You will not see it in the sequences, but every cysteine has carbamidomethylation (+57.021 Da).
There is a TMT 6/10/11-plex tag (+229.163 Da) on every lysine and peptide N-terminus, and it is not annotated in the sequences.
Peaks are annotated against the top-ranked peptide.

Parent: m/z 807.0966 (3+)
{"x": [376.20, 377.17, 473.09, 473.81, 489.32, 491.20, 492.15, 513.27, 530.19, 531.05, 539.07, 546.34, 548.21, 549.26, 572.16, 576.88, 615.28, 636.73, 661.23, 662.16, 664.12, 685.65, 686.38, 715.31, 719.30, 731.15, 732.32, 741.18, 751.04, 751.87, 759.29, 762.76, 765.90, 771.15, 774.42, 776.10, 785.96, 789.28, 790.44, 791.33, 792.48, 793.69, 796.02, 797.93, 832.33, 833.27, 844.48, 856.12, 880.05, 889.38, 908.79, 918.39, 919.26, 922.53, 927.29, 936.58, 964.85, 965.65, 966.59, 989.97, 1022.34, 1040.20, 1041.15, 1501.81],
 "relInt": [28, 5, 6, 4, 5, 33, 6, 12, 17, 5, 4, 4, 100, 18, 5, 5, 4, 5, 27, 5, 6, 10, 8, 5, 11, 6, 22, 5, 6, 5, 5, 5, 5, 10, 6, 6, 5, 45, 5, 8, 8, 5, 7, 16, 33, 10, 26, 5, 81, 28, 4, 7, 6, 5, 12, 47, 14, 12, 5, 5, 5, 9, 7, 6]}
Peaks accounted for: 376.20: y1, 491.20: y2, 548.21: y3, 661.23: y4, 732.32: y5, 918.39: y6, 765.90: y12++, 572.16: b4, 719.30: b5, 832.33: b6, 889.38: b7, 685.65: b12++, 844.48: b14++, 880.05: b15++, 936.58: b16++, 964.85: b17++, 1022.34: b18++, 530.19: y3-H2O, 715.31: y5-NH3, 576.88: b10-H2O++, 927.29: b16-H2O++, 377.17: y1 isotope, 492.15: y2 isotope, 531.05: y3-H2O isotope, 549.26: y3 isotope, 662.16: y4 isotope, 833.27: b6 isotope, 919.26: y6 isotope
Best candidate: N[Deamidated]GVAFLGPPSEAMWALGDK (highly likely)
PTMs: deamidation on N1 | Elemental formula: C105[13C]8H173N23[15N]2O31S | Calculated mass: 2418.2659 Da | Precursor mass error: +0.8 ppm | Backbone bonds with an ion: 11 of 18 | Measured neutral mass: 2418.268 Da | Residues whose order the peaks leave open: N1-A4, P8-A12

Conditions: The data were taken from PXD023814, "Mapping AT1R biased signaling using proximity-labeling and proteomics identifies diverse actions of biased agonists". The sample originates from Homo sapiens. Sample details: material: cells (streptavidin-enriched proximity-labeled proteins); genotype: doxycycline-inducible AT1R-APEX overexpression; extract: biotin-streptavidin enrichment; method: TMT multiplexed labeling, Orbitrap. Digestion enzyme: trypsin. The technique used to fragment the peptides was CID. Fragments were measured at unit resolution, so match them within 0.5 m/z.